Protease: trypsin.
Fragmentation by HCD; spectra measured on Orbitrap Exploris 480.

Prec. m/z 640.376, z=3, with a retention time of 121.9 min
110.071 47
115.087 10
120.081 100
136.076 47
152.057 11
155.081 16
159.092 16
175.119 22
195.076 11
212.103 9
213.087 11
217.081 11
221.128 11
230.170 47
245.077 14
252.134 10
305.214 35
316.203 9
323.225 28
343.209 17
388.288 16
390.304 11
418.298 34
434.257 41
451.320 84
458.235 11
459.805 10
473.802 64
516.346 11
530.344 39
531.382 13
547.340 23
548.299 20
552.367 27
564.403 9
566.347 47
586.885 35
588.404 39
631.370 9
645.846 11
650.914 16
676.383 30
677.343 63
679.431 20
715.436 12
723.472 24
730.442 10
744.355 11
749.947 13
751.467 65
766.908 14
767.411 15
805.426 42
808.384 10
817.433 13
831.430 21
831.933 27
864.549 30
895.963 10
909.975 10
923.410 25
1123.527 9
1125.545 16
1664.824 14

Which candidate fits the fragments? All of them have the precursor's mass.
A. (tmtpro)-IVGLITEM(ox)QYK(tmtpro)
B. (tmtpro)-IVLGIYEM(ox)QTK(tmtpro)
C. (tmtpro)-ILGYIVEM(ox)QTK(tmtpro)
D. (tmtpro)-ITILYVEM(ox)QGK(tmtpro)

C
Matches among the b and y ions: 2 for A, 3 for B, 7 for C and 2 for D.

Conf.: almost certain
Identified fragments: y1 (451.32), b4 (751.47), Y immonium (136.08), b3 (588.40), tag ion (305.21), b1 (418.30), b5 (864.55), y2 (552.37), a4 (723.47), b2 (531.38), a1 (390.30)